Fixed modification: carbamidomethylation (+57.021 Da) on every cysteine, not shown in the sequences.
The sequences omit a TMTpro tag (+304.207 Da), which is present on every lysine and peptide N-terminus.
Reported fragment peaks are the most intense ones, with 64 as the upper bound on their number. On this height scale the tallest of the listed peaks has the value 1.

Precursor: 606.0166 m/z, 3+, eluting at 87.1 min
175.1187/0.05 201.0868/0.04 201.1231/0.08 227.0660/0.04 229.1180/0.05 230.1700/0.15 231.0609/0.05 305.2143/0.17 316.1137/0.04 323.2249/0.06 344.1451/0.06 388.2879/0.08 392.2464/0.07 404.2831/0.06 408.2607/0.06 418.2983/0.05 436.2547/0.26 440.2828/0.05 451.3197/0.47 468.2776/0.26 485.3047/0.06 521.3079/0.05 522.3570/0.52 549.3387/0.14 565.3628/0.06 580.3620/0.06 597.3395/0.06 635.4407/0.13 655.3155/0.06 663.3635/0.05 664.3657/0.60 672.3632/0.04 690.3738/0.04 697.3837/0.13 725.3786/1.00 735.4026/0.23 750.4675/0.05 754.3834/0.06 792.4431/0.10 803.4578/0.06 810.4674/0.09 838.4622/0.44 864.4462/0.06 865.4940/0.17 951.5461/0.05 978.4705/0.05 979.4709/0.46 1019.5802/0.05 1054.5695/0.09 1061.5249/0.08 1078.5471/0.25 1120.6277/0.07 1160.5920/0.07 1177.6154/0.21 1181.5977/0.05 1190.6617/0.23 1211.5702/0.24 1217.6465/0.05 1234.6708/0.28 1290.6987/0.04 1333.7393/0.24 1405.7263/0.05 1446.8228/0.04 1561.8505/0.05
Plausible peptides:
- YQELIN[+0.9840]DIAK 0.99
Calculated mass: 1815.0275 Da
Error: +0.3 ppm
Intensity explained: 40%
Cleavages seen: 8 of 9
From protein: Ras GTPase-activating-like protein IQGAP1 (Iqgap1, Q9JKF1)
Protein positions: 1478-1487
Species: Mus musculus
Neutral mass: 1815.028 Da
Order not shown by the fragments: Q2-E3
Peak assignments:
  305.2143 cleaved tag
  344.1451 IN[+0.9840]D internal
  440.2828 a1
  451.3197 y1
  468.2776 b1
  522.3570 y2
  635.4407 y3
  697.3837 a3
  725.3786 b3
  750.4675 y4
  810.4674 a4
  838.4622 b4
  865.4940 y5
  951.5461 b5
  1181.5977 b7

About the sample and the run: The sample analysed here came from Mus musculus. The protease here was trypsin. Mass spectrometer used: Orbitrap Fusion Lumos.